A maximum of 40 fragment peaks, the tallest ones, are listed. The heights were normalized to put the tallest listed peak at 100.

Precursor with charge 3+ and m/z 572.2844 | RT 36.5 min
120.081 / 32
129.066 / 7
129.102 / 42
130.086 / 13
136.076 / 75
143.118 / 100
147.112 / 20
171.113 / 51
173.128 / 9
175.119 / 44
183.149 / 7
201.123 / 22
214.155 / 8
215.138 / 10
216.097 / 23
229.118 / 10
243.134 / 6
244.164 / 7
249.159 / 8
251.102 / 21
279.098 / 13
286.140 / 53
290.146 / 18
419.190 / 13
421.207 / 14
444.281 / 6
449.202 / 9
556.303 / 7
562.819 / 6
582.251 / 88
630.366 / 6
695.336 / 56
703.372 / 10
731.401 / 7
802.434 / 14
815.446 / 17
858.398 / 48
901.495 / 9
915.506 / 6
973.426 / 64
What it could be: no confident match

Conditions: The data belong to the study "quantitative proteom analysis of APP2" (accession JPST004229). The sample material stems from Arabidopsis thaliana. Proteins were proteolysed with trypsin. The peptide ions were fragmented by HCD; the mass spectrometer was Orbitrap Exploris 480.